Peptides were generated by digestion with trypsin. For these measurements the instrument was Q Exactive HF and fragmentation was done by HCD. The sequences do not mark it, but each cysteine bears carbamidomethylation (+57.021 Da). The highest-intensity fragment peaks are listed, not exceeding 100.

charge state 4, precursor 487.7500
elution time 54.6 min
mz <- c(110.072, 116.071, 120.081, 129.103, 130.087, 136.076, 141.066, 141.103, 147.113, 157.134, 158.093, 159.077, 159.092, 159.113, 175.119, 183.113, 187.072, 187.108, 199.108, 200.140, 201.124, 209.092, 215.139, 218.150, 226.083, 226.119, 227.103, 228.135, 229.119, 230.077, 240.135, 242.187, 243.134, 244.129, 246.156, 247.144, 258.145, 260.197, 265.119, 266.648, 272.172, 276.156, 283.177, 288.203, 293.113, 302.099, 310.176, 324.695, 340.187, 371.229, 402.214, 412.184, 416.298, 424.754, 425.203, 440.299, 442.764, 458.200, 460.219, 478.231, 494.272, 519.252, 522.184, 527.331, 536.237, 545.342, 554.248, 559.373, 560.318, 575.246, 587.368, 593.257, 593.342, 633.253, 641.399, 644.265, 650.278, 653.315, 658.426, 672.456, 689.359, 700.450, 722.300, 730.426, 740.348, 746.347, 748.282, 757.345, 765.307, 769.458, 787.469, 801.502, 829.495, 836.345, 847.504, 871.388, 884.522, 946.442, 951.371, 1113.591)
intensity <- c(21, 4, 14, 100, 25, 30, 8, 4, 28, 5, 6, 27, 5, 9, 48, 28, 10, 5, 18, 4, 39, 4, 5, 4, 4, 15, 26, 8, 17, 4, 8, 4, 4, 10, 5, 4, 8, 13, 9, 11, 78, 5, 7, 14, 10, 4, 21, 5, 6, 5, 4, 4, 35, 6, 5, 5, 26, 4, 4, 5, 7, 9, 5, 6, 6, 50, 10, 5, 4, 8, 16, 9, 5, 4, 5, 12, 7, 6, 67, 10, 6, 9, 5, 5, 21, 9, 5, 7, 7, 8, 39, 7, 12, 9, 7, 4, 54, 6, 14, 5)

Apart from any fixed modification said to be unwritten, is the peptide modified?
None.

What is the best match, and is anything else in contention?
LDADKYENDPELEKIR
Assignment confidence: very high

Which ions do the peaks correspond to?
136.076 = immonium Y, 158.093 = y1-17, 175.119 = y1, 200.140 = y3-17^2, 201.124 = a2, 229.119 = b2, 288.203 = y2, 302.099 = DAD internal, 340.187 = PEL internal, 371.229 = LEK internal, 416.298 = y3, 442.764 = y7^2, 478.231 = ADKY internal, 522.184 = YEND internal, 527.331 = y4-18, 536.237 = DKYE internal, 545.342 = y4, 641.399 = y5-17, 658.426 = y5, 769.458 = y6-18, 787.469 = y6, 884.522 = y7, 1113.591 = y9

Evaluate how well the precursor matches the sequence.
The theoretical m/z is 487.7469, which gives an error of +6.3 ppm.